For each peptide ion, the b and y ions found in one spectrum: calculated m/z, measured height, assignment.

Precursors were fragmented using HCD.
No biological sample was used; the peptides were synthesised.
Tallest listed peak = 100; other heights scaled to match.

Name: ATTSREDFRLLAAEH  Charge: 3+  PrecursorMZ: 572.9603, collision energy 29
	156.077 60 (y1)
	173.092 1 (b2)
	270.642 1 (y5++)
	285.119 3 (y2)
	356.156 2 (y3)
	361.172 1 (b4)
	405.235 1 (y7++)
	427.194 2 (y4)
	478.769 100 (y8++)
	517.273 1 (b5)
	532.760 3 (b9++)
	536.283 1 (y9++)
	540.278 1 (y5)
	589.302 1 (b10++)
	600.804 1 (y10++)
	645.844 1 (b11++)
	646.315 1 (b6)
	653.362 1 (y6)
	681.362 4 (b12++)
	716.881 10 (b13++)
	761.342 46 (b7)
	772.894 2 (y13++)
	781.402 54 (b14++)
	823.418 1 (y14++)
	908.411 1 (b8)

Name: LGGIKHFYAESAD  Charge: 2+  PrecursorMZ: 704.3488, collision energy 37
	134.045 77 (y1)
	171.113 75 (b2)
	205.082 100 (y2)
	228.134 65 (b3)
	292.114 20 (y3)
	341.218 21 (b4)
	377.224 30 (b7++)
	458.756 48 (b8++)
	494.274 60 (b9++)
	606.372 34 (b6)
	753.441 91 (b7)
	916.504 31 (b8)
	987.541 30 (b9)
	1116.584 20 (b10)

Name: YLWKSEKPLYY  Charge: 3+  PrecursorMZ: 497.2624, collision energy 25
	182.081 53 (y1)
	277.155 23 (b2)
	345.145 12 (y2)
	463.234 2 (b3)
	514.277 9 (y8++)
	516.779 11 (b8++)
	555.281 7 (y4)
	573.321 10 (b9++)
	607.316 100 (y9++)
	654.853 19 (b10++)
	663.858 45 (y10++)
	678.361 2 (b5)
	683.376 4 (y5)
	807.404 3 (b6)
	812.419 3 (y6)
	899.451 24 (y7)
	935.499 1 (b7)
	1027.546 7 (y8)
	1032.551 28 (b8)
	1145.635 4 (b9)